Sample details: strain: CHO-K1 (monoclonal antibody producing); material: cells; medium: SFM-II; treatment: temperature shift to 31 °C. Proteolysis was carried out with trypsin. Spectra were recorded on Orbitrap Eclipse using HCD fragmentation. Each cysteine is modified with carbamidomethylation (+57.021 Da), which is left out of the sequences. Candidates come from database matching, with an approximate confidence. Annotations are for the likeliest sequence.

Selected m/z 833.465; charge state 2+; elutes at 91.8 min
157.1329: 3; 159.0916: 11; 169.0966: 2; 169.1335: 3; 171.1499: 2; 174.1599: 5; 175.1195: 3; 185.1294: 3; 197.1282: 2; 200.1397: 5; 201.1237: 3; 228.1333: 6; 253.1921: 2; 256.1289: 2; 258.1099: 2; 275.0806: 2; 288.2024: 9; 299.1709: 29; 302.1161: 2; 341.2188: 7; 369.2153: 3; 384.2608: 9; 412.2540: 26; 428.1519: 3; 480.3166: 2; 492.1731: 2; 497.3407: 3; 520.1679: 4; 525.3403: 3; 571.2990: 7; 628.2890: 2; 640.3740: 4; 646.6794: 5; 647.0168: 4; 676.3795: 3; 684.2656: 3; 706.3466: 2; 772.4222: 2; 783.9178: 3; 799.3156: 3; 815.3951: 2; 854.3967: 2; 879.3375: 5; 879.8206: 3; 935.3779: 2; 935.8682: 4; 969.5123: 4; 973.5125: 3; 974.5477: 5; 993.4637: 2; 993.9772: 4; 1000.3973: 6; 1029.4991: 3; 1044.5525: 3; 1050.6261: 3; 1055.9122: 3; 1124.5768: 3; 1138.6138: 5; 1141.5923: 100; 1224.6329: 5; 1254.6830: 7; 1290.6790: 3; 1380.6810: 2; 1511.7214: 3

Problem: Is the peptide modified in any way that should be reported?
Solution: Nope.

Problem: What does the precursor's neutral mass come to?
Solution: 1664.915 Da, obtained as 2 × (m/z − 1.00728).

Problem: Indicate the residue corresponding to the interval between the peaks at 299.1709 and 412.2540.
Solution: Observed 113.0831, residue mass 113.0841, matched to leucine or isoleucine (L/I).

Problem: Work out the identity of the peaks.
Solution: [(157.1329, "a2"), (169.0966, "int PA"), (175.1195, "y1"), (185.1294, "b2"), (200.1397, "int IN-CO"), (228.1333, "int IN"), (288.2024, "y2"), (299.1709, "b3"), (341.2188, "int INL"), (384.2608, "a4"), (412.2540, "b4"), (525.3403, "b5"), (571.2990, "y10^2"), (973.5125, "y8"), (1044.5525, "y9"), (1124.5768, "y10-NH3"), (1141.5923, "y10"), (1254.6830, "y11")]

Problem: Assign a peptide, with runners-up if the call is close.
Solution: AINLLPANTQINDIR
Est. probability: 99%

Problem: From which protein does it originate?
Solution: Vam6/Vps39-like protein isoform X3 (Vps39, A0A9J7JSB3), residues 812 to 826; number of other genes with the same peptide: 1.

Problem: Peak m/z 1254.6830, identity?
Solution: The peak at m/z 1254.6830 comes from y11, that is, the last 11 residues (LPANTQINDIR), charge 1+.

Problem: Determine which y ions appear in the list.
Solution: y1, y2, y8, y9, y10 and y11.